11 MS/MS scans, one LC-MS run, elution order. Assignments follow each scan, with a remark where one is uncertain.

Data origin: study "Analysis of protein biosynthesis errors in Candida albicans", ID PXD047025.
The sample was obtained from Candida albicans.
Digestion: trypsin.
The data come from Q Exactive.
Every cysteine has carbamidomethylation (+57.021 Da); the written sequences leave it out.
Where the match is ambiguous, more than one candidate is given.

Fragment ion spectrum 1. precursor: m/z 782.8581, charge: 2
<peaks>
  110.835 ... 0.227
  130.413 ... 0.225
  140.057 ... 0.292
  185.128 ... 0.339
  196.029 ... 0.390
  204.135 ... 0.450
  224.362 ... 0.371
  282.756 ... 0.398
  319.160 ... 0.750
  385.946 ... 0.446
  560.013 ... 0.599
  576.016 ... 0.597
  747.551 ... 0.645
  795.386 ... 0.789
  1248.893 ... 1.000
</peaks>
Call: SLEENTKESNNGDK (0.60); alternatively anything else (0.40)
Neutral mass: 1563.702 Da
Matched peaks: 319.160 (y3+)

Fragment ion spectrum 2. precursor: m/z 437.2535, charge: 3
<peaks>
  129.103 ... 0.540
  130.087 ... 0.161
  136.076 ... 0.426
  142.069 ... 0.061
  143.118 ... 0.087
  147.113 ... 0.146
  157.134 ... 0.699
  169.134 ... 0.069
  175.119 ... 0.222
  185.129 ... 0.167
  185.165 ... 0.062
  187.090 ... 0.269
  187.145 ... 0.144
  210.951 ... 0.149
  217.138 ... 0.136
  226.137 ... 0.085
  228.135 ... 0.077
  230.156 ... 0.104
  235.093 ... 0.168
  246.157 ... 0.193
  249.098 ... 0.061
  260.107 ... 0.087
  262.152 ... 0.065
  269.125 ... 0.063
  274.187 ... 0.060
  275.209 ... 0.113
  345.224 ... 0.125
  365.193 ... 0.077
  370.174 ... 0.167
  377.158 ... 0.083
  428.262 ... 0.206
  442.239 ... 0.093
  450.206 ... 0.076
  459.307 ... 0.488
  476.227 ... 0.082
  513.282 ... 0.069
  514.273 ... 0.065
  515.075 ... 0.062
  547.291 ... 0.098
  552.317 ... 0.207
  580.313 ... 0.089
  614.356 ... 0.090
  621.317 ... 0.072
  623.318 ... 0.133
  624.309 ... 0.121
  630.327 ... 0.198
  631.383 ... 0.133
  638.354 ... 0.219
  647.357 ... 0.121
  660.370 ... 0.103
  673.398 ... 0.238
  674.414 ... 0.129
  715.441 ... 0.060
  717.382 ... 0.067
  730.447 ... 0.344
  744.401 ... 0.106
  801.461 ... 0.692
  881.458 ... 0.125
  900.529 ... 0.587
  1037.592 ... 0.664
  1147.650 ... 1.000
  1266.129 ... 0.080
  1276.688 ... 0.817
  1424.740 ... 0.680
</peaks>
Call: TPGNPIVQDIKK (0.90)
Modified residues: none | Precursor mass error: -1.1 ppm | Backbone bonds with an ion: 5 of 11 | Species: Candida albicans | Neutral mass: 1308.739 Da
Matched peaks: 129.103 (y1-H2O+); 130.087 (y1-NH3+); 147.113 (y1+); 228.135 (a3+); 275.209 (y2+); 370.174 (b4+); 450.206 (b5-NH3+); 552.317 (a6+); 580.313 (b6+); 614.356 (y5-NH3+); 631.383 (y5+); 730.447 (y6+); 1037.592 (y9-NH3+)
Further peaks fit a co-eluting peptide: AIMMQQHVQVDGKVR, 4+, precursor 435.73. Ions: 175.119 (y1+); 185.129 (b2+); 274.187 (y2+); 459.307 (y4+); 673.398 (y6+); 801.461 (y7+); 900.529 (y8+)

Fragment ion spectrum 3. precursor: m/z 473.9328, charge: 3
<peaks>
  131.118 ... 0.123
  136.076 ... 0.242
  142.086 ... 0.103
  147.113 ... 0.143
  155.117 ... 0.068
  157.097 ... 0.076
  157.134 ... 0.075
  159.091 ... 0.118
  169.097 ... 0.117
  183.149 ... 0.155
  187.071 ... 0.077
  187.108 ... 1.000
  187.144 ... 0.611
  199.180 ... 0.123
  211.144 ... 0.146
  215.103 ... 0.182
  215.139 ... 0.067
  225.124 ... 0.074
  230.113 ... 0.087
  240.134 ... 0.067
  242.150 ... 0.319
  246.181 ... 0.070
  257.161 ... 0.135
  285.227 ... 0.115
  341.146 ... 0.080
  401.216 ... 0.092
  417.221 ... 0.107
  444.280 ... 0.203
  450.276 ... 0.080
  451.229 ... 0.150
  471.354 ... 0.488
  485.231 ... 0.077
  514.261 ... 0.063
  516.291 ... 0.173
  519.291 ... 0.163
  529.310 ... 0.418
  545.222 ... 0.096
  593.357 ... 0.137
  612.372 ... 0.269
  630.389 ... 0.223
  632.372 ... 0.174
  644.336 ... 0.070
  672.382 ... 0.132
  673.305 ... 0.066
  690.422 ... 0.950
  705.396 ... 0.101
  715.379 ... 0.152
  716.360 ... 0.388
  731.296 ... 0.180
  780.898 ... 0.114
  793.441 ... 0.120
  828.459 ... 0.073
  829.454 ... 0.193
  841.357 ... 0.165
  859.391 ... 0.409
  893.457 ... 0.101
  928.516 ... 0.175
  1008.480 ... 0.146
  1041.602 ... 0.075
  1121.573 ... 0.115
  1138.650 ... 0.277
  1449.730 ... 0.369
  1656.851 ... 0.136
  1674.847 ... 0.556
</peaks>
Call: GKQEAIYAGELIK (0.90)
Modified residues: none | Precursor mass error: -0.3 ppm | Backbone bonds with an ion: 5 of 12 | Species: Candida albicans | Neutral mass: 1418.777 Da
Matched peaks: 136.076 (imm Y); 147.113 (y1+); 169.097 (b2-NH3+); 187.144 (y3++); 451.229 (b9-NH3++); 514.261 (b5+); 612.372 (y6-H2O+); 630.389 (y6+); 793.441 (y7+)

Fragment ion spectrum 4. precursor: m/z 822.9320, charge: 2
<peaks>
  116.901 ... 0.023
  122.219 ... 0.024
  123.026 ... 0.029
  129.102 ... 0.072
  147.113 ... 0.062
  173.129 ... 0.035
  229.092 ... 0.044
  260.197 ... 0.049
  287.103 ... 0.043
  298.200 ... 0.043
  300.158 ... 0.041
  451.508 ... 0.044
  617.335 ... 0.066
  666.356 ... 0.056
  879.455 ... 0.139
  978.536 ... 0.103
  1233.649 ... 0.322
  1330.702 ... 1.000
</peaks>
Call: VTNPPSAVYENVNLK (0.90)
Modified residues: none | Precursor mass error: -1.5 ppm | Backbone bonds with an ion: 5 of 14 | Species: Candida albicans | Neutral mass: 1643.849 Da
Matched peaks: 129.102 (y1-H2O+); 147.113 (y1+); 173.129 (a2+); 260.197 (y2+); 879.455 (y7+); 1233.649 (y11+); 1330.702 (y12+)

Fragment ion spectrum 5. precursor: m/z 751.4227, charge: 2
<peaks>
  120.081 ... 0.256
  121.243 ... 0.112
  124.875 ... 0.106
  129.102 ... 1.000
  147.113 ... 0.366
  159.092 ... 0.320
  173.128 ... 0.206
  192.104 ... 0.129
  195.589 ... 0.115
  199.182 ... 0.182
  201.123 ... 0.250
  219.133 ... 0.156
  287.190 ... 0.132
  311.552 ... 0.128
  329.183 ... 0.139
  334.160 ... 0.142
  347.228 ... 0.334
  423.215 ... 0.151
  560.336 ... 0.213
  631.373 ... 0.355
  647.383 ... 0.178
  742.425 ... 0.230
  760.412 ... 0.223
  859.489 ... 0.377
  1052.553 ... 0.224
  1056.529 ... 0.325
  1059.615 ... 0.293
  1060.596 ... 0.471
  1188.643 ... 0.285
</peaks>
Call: KWQSLVEANVTVK (0.99)
Modified residues: none | Precursor mass error: +0.5 ppm | Backbone bonds with an ion: 8 of 12 | Species: Candida albicans | Neutral mass: 1500.831 Da
Matched peaks: 129.102 (y1-H2O+); 147.113 (y1+); 159.092 (imm W); 173.128 (SL-CO internal); 201.123 (SL internal); 287.190 (a2+); 329.183 (QSL internal); 347.228 (y3+); 560.336 (y5+); 631.373 (y6+); 742.425 (b6+); 760.412 (y7+); 859.489 (y8+); 1056.529 (b9+); 1059.615 (y10+)

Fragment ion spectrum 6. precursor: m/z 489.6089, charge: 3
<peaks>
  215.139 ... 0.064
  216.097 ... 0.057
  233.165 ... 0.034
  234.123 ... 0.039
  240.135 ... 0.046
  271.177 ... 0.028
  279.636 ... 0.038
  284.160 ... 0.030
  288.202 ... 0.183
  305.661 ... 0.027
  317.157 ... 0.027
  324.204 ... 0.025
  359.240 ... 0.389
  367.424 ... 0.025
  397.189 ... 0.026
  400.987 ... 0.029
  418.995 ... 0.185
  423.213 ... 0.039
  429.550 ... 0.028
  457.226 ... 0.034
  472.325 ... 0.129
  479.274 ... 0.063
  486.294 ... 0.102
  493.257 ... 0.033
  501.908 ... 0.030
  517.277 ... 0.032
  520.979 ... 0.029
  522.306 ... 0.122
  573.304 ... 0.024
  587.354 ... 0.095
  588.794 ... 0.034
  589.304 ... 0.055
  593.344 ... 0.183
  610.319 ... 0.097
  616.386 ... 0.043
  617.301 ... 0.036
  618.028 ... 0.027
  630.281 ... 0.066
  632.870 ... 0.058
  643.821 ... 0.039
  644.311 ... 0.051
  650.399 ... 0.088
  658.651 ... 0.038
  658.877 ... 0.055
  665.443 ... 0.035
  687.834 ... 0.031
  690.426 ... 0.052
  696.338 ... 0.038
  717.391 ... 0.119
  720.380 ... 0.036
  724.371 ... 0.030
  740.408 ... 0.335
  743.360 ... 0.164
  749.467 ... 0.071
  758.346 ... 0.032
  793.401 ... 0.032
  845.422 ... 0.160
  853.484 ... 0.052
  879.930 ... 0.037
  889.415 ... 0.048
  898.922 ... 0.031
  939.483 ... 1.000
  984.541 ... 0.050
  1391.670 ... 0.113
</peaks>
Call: ITLSIPVICHSAR (0.80); alternatively anything else (0.20)
Neutral mass: 1465.805 Da
Matched peaks: 215.139 (b2+); 630.281 (y5+); 743.360 (y6+); 939.483 (y8+)
Further peaks fit a co-eluting peptide: NKVHMIFASFIR, 3+, precursor 488.27. Ions: 288.202 (y2+); 479.274 (b4+); 522.306 (y4+); 593.344 (y5+); 740.408 (y6+)

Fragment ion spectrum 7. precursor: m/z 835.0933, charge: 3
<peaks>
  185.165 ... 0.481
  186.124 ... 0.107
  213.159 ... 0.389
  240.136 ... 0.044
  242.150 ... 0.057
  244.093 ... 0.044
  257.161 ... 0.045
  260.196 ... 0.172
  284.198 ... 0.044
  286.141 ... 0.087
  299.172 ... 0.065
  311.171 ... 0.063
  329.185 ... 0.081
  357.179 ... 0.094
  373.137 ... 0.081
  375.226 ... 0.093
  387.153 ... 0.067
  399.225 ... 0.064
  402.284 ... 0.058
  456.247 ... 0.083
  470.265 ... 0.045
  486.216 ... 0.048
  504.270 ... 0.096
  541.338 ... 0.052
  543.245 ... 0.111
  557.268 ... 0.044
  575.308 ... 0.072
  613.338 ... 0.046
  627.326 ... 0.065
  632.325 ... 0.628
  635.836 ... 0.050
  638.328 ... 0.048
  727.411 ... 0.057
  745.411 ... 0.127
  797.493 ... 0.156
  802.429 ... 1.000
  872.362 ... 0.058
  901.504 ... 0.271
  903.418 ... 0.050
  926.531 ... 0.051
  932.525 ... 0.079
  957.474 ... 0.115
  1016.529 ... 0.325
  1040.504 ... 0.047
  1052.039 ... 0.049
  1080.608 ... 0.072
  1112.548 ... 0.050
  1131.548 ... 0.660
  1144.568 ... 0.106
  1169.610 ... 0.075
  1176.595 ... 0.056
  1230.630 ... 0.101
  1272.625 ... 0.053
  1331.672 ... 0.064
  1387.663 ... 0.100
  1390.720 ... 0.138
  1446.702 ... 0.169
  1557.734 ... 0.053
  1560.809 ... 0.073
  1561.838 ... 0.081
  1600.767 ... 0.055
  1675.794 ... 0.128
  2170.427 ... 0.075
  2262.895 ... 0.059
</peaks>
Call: NVENTNASIAVTIEDGTGSIDVRK (0.90)
Modified residues: none | Precursor mass error: +0.8 ppm | Backbone bonds with an ion: 6 of 23 | Species: Candida albicans | Neutral mass: 2502.258 Da
Matched peaks: 186.124 (a2+); 402.284 (y3+); 745.411 (y14++); 932.525 (y9+); 1176.595 (y11+); 1272.625 (y12-NH3+); 1390.720 (y13+); 1560.809 (y15+)
Further peaks fit a co-eluting peptide: VLADGIQKTQDTVDDVGIGAEDIK, 3+, precursor 834.10. Ions: 213.159 (b2+); 260.196 (y2+); 284.198 (b3+); 375.226 (y3+); 399.225 (b4+); 456.247 (b5+); 504.270 (y4+); 575.308 (y5+); 632.325 (y6+); 802.429 (y8+); 901.504 (y9+); 926.531 (b9+); 1016.529 (y10+); 1230.630 (y12+); 1331.672 (y13+); 1446.702 (y14+)

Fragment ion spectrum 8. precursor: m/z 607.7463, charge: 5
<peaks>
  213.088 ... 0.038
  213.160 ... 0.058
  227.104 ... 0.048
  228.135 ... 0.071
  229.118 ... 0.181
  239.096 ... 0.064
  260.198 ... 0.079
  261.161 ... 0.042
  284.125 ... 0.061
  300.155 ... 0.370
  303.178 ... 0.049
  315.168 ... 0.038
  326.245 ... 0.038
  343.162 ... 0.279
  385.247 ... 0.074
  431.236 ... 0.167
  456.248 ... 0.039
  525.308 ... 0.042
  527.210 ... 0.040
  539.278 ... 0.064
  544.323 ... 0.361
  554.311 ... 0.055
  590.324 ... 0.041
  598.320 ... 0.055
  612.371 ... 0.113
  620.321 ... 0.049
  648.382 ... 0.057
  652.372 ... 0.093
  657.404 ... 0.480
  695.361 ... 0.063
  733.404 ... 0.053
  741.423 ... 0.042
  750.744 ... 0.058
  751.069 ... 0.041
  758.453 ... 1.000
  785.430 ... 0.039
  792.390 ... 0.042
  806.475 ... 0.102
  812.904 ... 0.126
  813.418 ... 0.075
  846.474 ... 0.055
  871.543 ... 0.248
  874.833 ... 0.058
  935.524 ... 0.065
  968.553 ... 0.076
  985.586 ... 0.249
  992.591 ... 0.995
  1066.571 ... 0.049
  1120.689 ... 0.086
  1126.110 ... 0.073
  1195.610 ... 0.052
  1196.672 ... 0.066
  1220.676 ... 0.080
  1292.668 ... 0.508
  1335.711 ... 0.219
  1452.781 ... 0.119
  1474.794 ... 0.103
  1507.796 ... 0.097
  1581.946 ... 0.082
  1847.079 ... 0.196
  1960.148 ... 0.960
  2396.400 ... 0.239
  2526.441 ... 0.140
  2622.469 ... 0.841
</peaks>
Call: LADLPEGQDIVRPVSNPLKPSGHLQILK (0.90)
Modified residues: none | Precursor mass error: -0.8 ppm | Backbone bonds with an ion: 7 of 27 | Species: Candida albicans | Neutral mass: 3033.695 Da
Matched peaks: 260.198 (y2+); 284.125 (PEG internal); 300.155 (b3+); 527.210 (PEGQD internal); 544.323 (y15+++); 620.321 (PSGHLQ internal); 657.404 (y12-NH3++); 874.833 (y24+++); 992.591 (y9+); 1120.689 (y10+); 1452.781 (y27-NH3++); 2396.400 (y22+); 2622.469 (y24+)
Further peaks fit a co-eluting peptide: DLNLTLIQQR, 2+, precursor 607.35. Ions: 229.118 (b2+); 303.178 (y2+); 343.162 (b3+); 431.236 (y3+); 456.248 (b4+); 758.453 (y6+); 871.543 (y7+); 985.586 (y8+)

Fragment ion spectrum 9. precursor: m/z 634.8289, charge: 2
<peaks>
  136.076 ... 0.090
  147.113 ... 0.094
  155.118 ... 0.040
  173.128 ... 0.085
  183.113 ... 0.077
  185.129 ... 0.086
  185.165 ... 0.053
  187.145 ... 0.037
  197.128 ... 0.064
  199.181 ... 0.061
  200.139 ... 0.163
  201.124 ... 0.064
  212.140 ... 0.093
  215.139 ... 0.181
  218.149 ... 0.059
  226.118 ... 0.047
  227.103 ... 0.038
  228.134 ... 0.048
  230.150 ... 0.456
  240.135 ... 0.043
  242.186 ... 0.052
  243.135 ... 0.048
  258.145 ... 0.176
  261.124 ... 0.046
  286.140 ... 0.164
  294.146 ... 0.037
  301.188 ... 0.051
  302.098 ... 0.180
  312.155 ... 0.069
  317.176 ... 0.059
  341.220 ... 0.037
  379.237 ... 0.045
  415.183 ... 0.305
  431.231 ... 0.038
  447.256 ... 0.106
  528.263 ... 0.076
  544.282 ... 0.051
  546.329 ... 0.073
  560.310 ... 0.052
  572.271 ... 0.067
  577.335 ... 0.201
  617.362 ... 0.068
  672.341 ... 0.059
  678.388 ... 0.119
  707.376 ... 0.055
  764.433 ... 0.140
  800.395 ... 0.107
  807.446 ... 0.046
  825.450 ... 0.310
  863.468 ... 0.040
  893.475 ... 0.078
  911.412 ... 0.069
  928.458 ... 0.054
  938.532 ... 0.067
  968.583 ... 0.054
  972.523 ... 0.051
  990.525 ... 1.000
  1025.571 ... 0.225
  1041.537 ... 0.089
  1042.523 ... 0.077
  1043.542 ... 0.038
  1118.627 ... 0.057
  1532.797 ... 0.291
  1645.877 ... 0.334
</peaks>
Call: NLLQEVYFDK (0.90)
Modified residues: none | Precursor mass error: -1.3 ppm | Backbone bonds with an ion: 5 of 9 | Species: Candida albicans | Neutral mass: 1267.643 Da
Matched peaks: 136.076 (imm Y); 147.113 (y1+); 200.139 (a2+); 228.134 (b2+); 341.220 (b3+); 572.271 (y4+); 800.395 (y6+); 911.412 (y7-NH3+); 928.458 (y7+); 1041.537 (y8+)
Further peaks fit a co-eluting peptide: ELSIFTPYVAK, 2+, precursor 634.35. Ions: 218.149 (y2+); 243.135 (b2+); 577.335 (y5+); 678.388 (y6+); 825.450 (y7+); 1025.571 (y9+)

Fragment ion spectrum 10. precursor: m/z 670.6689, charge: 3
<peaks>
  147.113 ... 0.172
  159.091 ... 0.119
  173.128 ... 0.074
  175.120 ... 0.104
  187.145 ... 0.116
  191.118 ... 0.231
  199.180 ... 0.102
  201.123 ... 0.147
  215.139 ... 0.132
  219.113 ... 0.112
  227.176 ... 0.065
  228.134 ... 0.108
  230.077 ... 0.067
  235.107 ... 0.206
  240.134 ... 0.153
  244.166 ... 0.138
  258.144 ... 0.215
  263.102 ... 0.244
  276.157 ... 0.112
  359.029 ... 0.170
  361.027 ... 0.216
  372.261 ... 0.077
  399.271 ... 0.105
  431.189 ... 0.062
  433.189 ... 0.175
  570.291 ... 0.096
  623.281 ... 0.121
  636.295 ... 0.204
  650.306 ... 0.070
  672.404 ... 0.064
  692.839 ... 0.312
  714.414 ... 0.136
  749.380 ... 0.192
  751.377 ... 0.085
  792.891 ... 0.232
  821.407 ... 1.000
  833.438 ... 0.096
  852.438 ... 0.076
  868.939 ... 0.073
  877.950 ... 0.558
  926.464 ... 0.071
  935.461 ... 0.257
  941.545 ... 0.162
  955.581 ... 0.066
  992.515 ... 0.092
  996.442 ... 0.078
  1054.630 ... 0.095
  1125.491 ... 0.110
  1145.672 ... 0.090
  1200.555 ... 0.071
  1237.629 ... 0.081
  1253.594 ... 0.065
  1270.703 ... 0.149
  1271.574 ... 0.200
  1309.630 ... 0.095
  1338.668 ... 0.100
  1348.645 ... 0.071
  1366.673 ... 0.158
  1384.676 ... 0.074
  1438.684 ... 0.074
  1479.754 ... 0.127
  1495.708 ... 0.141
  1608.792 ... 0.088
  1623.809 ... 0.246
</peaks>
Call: FAGDYWSEINIDNLKPK (0.90)
Modified residues: none | Precursor mass error: -2.3 ppm | Backbone bonds with an ion: 8 of 16 | Species: Candida albicans | Neutral mass: 2008.985 Da
Matched peaks: 147.113 (y1+); 159.091 (imm W); 191.118 (a2+); 219.113 (b2+); 244.166 (y2+); 372.261 (y3+); 714.414 (y6+); 941.545 (y8+); 1054.630 (y9+); 1270.703 (y11+)

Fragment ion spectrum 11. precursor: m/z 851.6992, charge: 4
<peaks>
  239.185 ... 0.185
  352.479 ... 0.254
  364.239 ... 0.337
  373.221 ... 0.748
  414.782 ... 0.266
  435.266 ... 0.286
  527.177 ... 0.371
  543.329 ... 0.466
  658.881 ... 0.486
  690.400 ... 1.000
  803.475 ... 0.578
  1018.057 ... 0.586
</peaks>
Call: LLHAPAKPNYPIATNDTLTGYDAYLFGIPTR (0.60); alternatively anything else (0.40)
Neutral mass: 3402.768 Da
Matched peaks: 364.239 (b3+); 373.221 (y3+); 435.266 (b4+); 543.329 (y5+); 690.400 (y6+); 803.475 (y7+)